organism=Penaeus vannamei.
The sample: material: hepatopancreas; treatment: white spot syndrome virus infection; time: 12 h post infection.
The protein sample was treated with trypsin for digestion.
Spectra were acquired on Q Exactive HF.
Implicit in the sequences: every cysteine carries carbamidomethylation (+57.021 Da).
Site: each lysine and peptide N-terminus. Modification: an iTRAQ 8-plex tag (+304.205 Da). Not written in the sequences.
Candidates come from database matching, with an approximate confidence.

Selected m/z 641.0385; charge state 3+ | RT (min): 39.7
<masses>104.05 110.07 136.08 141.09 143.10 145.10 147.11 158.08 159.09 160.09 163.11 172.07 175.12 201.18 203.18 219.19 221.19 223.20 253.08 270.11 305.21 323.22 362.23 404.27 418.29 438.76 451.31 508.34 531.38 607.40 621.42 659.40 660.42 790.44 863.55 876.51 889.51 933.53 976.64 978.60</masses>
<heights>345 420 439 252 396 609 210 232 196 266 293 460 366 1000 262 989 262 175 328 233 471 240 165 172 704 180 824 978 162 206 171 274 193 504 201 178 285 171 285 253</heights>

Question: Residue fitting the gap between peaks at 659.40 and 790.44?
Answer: Observed 131.04, residue mass 131.04, matched to methionine (M).

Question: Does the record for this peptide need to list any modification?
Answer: None to report.

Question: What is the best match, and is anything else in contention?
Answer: GPVTMVVGPGDVGK
Probability correct: 99%

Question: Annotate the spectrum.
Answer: immonium M at 104.05, int PGD at 270.11, b1 at 362.23, y6++ at 438.76, y1 at 451.31, y2 at 508.34, y3 at 607.40, b4 at 659.40, b5 at 790.44, y6 at 876.51, b6 at 889.51, y7 at 933.53

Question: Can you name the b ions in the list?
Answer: b1, b4, b5 and b6.

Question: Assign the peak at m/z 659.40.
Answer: Assignment for m/z 659.40: b4, i.e. the first 4 residues (GPVT), charge 1+.

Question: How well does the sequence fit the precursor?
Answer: We calculate m/z 641.0394, so the error is -1.4 ppm.